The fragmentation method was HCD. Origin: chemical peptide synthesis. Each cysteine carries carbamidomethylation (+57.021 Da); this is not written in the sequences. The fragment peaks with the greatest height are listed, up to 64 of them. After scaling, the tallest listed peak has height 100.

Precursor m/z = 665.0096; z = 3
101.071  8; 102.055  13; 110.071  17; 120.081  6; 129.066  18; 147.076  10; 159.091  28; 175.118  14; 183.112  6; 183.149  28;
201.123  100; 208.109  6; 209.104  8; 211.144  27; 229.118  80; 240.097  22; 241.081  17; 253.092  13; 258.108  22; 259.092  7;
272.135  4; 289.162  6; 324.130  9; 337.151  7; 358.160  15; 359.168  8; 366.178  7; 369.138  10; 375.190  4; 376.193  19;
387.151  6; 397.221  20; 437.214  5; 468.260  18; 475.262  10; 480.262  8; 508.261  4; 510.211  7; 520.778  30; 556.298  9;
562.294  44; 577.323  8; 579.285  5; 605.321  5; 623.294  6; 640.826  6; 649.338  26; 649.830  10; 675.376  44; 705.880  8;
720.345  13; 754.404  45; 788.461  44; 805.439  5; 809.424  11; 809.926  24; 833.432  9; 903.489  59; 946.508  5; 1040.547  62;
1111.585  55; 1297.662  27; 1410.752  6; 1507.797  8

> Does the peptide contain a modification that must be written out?
No, none to report.

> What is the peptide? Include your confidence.
VEEQPLWAHDIISVSNR
Probability: 0.99

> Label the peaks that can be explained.
- Q immonium, 101.07
- E immonium, 102.06
- H immonium, 110.07
- W immonium, 159.09
- y1, 175.12
- internal PL-CO, 183.15
- a2, 201.12
- internal AH, 209.10
- internal PL, 211.14
- b2, 229.12
- internal EQ-H2O, 240.10
- internal EE-H2O, 241.08
- internal HD, 253.09
- internal EQ, 258.11
- internal EE, 259.09
- y2-NH3, 272.14
- y2, 289.16
- internal AHD, 324.13
- b3, 358.16
- y3-NH3, 359.17
- internal HDI, 366.18
- internal EEQ-H2O, 369.14
- y3, 376.19
- internal EEQ, 387.15
- internal PLW, 397.22
- internal AHDI, 437.21
- internal PLWA, 468.26
- y4, 475.26
- internal WAHD, 510.21
- y9++, 520.78
- y10++, 556.30
- y5, 562.29
- internal PLWAH, 605.32
- y11-NH3++, 640.83
- y11++, 649.34
- y6, 675.38
- y12++, 705.88
- internal PLWAHD, 720.35
- y13++, 754.40
- y7, 788.46
- b14++, 809.42
- y14-NH3++, 809.93
- y8, 903.49
- y9, 1040.55
- y10, 1111.59
- y11, 1297.66
- y12, 1410.75
- y13, 1507.80

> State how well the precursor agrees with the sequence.
Computed m/z 665.0094, giving +0.2 ppm error.